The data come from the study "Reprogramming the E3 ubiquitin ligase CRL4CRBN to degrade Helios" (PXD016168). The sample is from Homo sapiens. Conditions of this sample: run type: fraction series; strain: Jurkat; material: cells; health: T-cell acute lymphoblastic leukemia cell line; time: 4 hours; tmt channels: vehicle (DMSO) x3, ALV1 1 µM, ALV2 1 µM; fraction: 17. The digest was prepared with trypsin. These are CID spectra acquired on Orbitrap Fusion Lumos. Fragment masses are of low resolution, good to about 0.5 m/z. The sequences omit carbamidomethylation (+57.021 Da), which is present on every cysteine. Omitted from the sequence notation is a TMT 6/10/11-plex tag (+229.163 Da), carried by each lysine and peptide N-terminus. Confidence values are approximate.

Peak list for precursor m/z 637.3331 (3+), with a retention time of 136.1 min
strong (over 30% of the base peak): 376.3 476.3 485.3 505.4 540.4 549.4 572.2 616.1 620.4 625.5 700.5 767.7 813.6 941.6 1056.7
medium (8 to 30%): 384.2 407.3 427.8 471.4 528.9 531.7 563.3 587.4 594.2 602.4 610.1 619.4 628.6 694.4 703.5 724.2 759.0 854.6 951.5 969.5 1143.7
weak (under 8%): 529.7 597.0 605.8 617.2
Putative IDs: {"LEDLLQDSM[Oxidation]DEK": "99%"}
Modifications: oxidation on M9 | Monoisotopic mass: 1908.9756 Da | Precursor error: +1.0 ppm | Share of listed intensity explained: 75% | Bonds covered: 9 of 11 | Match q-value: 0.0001 | Protein match: Microtubule-actin cross-linking factor 1, isoforms 1/2/3/4/5 (MACF1, Q9UPN3) | Protein's organism: Homo sapiens | Stretches of unproven order: L1-D3
Fragment matches:
ion	m/z
y1	376.3
y2	505.4
y3	620.4
y4^2	384.2
y5	854.6
y5^2	427.8
y6	969.5
y6^2	485.3
y7^2	549.4
y8^2	605.8
b3	587.4
b4	700.5
b5	813.6
b6	941.6
b6^2	471.4
b7	1056.7
b7^2	528.9
b8	1143.7
b8^2	572.2
b10^2	703.5
y3-H2O	602.4
y6-H2O	951.5
y8-H2O^2	597.0
b8-H2O^2	563.3
b10-H2O^2	694.4
b11-H2O^2	759.0
y4 or b11^2	767.7